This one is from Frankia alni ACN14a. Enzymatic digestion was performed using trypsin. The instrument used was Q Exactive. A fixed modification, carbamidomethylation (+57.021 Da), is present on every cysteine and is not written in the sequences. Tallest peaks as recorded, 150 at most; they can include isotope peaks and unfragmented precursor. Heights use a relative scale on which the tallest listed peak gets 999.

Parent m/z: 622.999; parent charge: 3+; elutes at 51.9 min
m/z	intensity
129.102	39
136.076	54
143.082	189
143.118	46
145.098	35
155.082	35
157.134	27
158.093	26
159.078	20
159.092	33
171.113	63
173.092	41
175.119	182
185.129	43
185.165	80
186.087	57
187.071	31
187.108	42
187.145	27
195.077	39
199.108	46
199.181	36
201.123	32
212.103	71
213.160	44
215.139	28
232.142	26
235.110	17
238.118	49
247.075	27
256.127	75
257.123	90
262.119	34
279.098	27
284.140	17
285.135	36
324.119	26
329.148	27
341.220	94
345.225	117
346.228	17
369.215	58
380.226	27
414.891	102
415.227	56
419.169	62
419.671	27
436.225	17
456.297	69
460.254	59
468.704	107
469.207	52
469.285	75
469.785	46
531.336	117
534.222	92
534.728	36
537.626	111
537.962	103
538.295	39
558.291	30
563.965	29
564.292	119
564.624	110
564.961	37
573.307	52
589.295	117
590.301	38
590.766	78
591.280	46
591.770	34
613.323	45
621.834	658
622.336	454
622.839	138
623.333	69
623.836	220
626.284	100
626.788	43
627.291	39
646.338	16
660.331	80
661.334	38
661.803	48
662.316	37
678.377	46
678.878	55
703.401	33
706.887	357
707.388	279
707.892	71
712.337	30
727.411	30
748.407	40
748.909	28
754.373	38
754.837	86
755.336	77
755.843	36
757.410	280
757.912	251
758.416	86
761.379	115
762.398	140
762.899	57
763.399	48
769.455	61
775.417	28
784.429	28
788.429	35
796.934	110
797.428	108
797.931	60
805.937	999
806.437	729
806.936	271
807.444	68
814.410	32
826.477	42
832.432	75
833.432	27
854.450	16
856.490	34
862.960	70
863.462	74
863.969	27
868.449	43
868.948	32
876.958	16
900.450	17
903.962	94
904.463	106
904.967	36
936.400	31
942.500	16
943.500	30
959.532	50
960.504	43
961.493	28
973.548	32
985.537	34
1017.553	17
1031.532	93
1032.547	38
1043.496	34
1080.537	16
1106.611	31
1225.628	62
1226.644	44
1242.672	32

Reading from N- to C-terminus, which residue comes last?
Arginine, symbol R.

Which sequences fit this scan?
AANPTGLPWAELDRVTR
How sure: high

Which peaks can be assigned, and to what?
175.119: y1+ | 531.336: y4+ | 380.226: y6++ | 959.532: y8+ | 573.307: y9++ | 678.377: y11++ | 706.887: y12++ | 757.410: y13++ | 805.937: y14++ | 537.626: y14+++ | 862.960: y15++ | 143.082: b2+ | 257.123: b3+ | 158.093: y1-NH3+ | 942.500: y8-NH3+ | 1225.628: y10-NH3+ | 613.323: y10-NH3++ | 748.407: y13-H2O++ | 796.934: y14-H2O++ | 854.450: y15-NH3++ | 961.493: b10-H2O+ | 143.118: int(GL-CO) | 159.078: int(TG) | 171.113: int(GL) | 186.087: int(AN) | 199.108: int(PT) | 201.123: int(VT) | 212.103: int(NP) | 238.118: int(PTG-H2O) | 256.127: int(PTG) | 284.140: int(PW) | 369.215: int(PTGL) | 159.092: imm(W) | 537.962: y14+++ M+1 | 538.295: y14+++ M+2 | 678.878: y11++ M+1 | 707.388: y12++ M+1 | 707.892: y12++ M+2 | 748.909: y13-H2O++ M+1 | 757.912: y13++ M+1 | 758.416: y13++ M+2 | 806.437: y14++ M+1 | 806.936: y14++ M+2 | 807.444: y14++ M+3 | 863.462: y15++ M+1 | 863.969: y15++ M+2